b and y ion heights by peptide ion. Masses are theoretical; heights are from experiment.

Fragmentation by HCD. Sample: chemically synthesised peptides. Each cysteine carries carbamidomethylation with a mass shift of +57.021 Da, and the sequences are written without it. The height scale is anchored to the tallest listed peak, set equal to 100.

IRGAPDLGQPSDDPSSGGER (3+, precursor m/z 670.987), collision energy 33
175.119 13 y1
270.192 4 b2
305.669 5 b6^2+
345.164 10 y7^2+
362.211 11 b7^2+
390.722 11 b8^2+
398.251 11 b4
418.204 4 y4
454.751 4 b9^2+
505.237 8 y5
552.234 44 y11^2+
592.269 8 y6
610.331 71 b6
661.820 4 b13^2+
689.321 100 y7
723.415 30 b7
780.436 32 b8
804.348 19 y8
908.495 66 b9
919.375 14 y9
1006.407 22 y10
1103.460 63 y11

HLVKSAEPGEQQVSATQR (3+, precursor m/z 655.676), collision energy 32
175.119 10 y1
251.150 43 b2
303.178 3 y2
350.219 18 b3
383.216 2 b7^2+
404.225 11 y3
431.743 5 b8^2+
460.253 4 b9^2+
475.262 17 y4
478.314 4 b4
524.775 14 b10^2+
562.294 100 y5
565.346 3 b5
588.804 19 b11^2+
600.802 35 y11^2+
636.383 5 b6
652.833 15 b12^2+
661.363 66 y6
702.367 5 b13^2+
765.425 39 b7
789.421 49 y7
808.405 4 y15^2+
857.940 4 y16^2+
914.482 2 y17^2+
917.480 28 y8
919.500 5 b9
1046.522 6 y9
1048.542 13 b10
1103.544 12 y10
1176.601 6 b11
1200.597 17 y11
1304.659 2 b12
1329.639 2 y12
1487.708 2 y14

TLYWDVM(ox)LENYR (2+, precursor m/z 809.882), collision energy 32
175.119 11 y1
215.139 100 b2
338.182 11 y2
378.202 24 b3
452.225 24 y3
470.731 2 y7^2+
564.282 5 b4
581.268 26 y4
621.285 4 y9^2+
679.309 4 b5
694.352 37 y5
702.816 1 y10^2+
778.377 9 b6
841.387 39 y6
940.456 40 y7
1055.483 80 y8
1241.562 46 y9
1404.625 24 y10

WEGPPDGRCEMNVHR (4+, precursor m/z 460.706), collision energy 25
175.119 11 y1
312.178 10 y2
316.129 10 b2
386.847 46 y9^3+
457.540 6 y11^3+
489.891 43 y12^3+
508.898 15 y13^3+
525.289 6 y4
579.766 18 y9^2+
637.280 13 y10^2+
685.806 100 y11^2+
734.333 3 y12^2+

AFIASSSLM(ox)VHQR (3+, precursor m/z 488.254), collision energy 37
175.119 37 y1
219.113 100 b2
220.622 5 y3^2+
303.178 57 y2
332.197 16 b3
343.674 17 y5^2+
400.216 25 y6^2+
403.234 4 b4
440.236 97 y3
443.732 25 y7^2+
487.248 16 y8^2+
530.764 24 y9^2+
539.305 81 y4
566.282 16 y10^2+
686.340 55 y5
799.424 19 y6
886.456 24 y7
973.488 18 y8
1060.520 17 y9
1131.557 7 y10